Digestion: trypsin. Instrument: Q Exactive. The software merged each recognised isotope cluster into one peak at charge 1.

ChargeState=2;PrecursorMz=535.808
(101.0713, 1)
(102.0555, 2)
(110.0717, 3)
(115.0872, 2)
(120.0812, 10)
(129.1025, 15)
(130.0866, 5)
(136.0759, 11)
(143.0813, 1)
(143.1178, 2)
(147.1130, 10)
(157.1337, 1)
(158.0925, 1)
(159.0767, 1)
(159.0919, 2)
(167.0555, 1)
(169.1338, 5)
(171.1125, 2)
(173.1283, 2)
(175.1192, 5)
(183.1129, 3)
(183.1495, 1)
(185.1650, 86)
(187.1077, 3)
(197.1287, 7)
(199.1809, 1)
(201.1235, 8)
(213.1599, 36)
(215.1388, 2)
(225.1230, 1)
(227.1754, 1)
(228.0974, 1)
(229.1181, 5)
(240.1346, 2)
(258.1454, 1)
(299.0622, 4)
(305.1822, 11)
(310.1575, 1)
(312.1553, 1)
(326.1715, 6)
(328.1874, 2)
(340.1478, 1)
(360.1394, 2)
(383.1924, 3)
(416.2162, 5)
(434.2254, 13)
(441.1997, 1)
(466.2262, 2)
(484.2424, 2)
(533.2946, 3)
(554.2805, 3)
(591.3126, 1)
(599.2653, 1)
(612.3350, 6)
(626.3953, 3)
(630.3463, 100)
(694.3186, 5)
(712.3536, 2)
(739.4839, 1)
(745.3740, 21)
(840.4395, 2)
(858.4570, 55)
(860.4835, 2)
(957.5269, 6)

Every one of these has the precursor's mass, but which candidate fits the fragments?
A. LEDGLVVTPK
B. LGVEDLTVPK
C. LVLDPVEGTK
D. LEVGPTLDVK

C: LVLDPVEGTK. The counts of b and y ions that match are 2 for A, 3 for B, 9 for C and 2 for D.

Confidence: 99%
Fragment ions:
102.0555: Imm-E
129.1025: y1-H2O
130.0866: y1-NH3
147.1130: y1
159.0767: int GT
169.1338: int PV-CO
185.1650: a2
197.1287: int PV
201.1235: int LD-CO
213.1599: b2
229.1181: int LD
258.1454: y5-H2O^2
305.1822: y3
312.1553: int DPV
326.1715: int LDP
328.1874: int VLD
383.1924: int PVEG
416.2162: y4-H2O
434.2254: y4
441.1997: int DPVE
484.2424: int PVEGT
533.2946: y5
612.3350: y6-H2O
630.3463: y6
745.3740: y7
840.4395: y8-H2O
858.4570: y8
957.5269: y9